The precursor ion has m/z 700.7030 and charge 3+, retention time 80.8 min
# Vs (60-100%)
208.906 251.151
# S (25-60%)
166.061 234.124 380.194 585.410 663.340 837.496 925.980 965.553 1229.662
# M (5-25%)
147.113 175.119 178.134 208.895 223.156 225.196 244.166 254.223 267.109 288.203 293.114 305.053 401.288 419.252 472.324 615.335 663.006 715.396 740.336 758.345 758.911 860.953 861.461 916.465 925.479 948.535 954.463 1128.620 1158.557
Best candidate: LHEGFSSITYQHDLALLR
Chance of being right: 99%
Not ruled out: nothing close
Modifications: none
Formula: C95H146N26O28
Calculated mass: 2099.0800 Da
Mass error: +3.4 ppm
Matched intensity: 74%
Bonds covered: 15 of 17
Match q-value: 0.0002
Protein: Coagulation factor XII (F12, Q80YC5)
Protein positions: 431-448
Precursor neutral mass: 2099.087 Da
Residues the ladder does not order: G4-F5, H12-D13
Fragment matches:
175.119  y1
223.156  a2
251.151  b2
267.109  int HE
288.203  y2
380.194  b3
401.288  y3
419.252  y7(2+)
472.324  y4
585.410  y5
615.335  y10(2+)
663.006  y17(3+)
663.340  y17(3+)+i
715.396  y12(2+)
740.336  b7-H2O
758.345  b7
758.911  y13(2+)
837.496  y7
860.953  y15(2+)
861.461  y15(2+)+i
916.465  y16-H2O(2+)
925.479  y16(2+)
925.980  y16(2+)+i
948.535  y8-NH3
954.463  b9-H2O
965.553  y8
1128.620  y9
1229.662  y10

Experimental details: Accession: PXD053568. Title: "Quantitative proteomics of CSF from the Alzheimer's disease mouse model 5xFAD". Source organism: Mus musculus. 5 µL CSF digested with LysC/trypsin in ammonium bicarbonate with deoxycholate, reduced and alkylated, STAGE-tip C18 desalting; EASY-nLC 1000, 120 min gradient, Q Exactive HF, DDA and DIA; label-free quantification. The digesting enzyme was trypsin. Run on Q Exactive HF, fragmented with HCD.